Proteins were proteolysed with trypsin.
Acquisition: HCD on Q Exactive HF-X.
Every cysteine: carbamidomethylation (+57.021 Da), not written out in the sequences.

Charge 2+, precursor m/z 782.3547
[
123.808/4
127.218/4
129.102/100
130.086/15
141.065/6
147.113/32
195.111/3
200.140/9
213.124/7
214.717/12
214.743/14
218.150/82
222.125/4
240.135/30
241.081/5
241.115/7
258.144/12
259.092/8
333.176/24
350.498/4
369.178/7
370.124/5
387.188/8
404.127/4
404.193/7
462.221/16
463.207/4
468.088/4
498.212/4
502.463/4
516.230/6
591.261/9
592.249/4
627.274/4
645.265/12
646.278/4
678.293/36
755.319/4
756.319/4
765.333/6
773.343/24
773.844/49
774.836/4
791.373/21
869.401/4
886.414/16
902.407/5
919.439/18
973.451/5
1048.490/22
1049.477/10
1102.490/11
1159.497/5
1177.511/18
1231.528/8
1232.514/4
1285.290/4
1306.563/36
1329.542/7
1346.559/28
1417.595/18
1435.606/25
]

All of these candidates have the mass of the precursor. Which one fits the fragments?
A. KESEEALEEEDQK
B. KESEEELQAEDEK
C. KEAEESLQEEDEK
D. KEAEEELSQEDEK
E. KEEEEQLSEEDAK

Final answer: E, KEEEEQLSEEDAK. Matches among the b and y ions: 6 for A, 7 for B, 5 for C, 5 for D and 21 for E.

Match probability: 0.99
Peak labels: y1-H2O+ at 129.10, y1-NH3+ at 130.09, y1+ at 147.11, y2-H2O+ at 200.14, y2+ at 218.15, b2-H2O+ at 240.14, int. EE-H2O at 241.08, b2-NH3+ at 241.12, b2+ at 258.14, int. EE at 259.09, y3+ at 333.18, b3-H2O+ at 369.18, b3+ at 387.19, y4+ at 462.22, b4+ at 516.23, y5+ at 591.26, b5+ at 645.27, y6+ at 678.29, b6-H2O+ at 755.32, precursor-NH3++ at 773.84, y7+ at 791.37, b7+ at 886.41, y8-NH3+ at 902.41, y8+ at 919.44, b8+ at 973.45, b9+ at 1102.49, y10+ at 1177.51, b10+ at 1231.53, y11+ at 1306.56, b11-NH3+ at 1329.54, b11+ at 1346.56, b12+ at 1417.60, y12+ at 1435.61